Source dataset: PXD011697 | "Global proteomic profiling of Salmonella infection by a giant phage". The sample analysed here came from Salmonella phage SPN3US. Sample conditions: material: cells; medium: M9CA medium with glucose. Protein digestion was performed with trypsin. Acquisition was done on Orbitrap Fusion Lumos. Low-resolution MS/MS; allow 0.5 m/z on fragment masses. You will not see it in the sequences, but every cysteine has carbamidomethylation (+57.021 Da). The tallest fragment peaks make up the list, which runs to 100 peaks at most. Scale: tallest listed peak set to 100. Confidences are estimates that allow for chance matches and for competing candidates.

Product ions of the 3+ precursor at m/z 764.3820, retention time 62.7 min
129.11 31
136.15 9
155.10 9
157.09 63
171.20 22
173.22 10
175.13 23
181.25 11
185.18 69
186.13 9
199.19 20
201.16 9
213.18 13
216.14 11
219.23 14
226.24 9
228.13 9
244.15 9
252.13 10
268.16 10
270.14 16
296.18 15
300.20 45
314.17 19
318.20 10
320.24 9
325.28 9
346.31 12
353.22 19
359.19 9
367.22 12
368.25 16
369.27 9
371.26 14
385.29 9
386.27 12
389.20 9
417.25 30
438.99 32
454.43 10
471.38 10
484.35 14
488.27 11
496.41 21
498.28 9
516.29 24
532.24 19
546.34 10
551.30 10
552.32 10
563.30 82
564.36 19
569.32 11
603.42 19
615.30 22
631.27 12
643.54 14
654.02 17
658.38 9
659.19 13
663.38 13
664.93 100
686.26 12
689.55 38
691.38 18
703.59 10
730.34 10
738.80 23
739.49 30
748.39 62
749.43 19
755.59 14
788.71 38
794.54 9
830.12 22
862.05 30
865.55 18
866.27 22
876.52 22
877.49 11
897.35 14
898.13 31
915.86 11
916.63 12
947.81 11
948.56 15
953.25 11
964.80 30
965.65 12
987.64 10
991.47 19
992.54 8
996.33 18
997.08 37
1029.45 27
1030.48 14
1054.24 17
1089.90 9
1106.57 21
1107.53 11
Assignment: LADPTAM[Oxidation]VVATVDDKGQPYQR 99%
Mods: oxidation on M7 | Theoretical neutral mass: 2290.1263 Da | Precursor mass error: -0.9 ppm | Share of listed intensity explained: 44% | Cleavages seen: 15 of 20 | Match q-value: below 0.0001
Assigned peaks: Imm-Y = 136.15, y1-H2O or a2 = 157.09, y1 = 175.13, b2 = 185.18, b3 = 300.20, y7^2 = 438.99, b5 = 498.28, y4-NH3 = 546.34, b6-H2O = 551.30, y4 = 563.30, y4 isotope = 564.36, b6 = 569.32, y10^2 = 603.42, y11^2 = 654.02, y18^3 = 664.93, y12^2 = 689.55, y5 = 691.38, y6 = 748.39, y6 isotope = 749.43, y14^2 = 788.71, y15^2 = 862.05, y7 = 876.52, y7 isotope = 877.49, y8 = 991.47, y8 isotope = 992.54, y19^2 = 1054.24, y9 = 1106.57, y9 isotope = 1107.53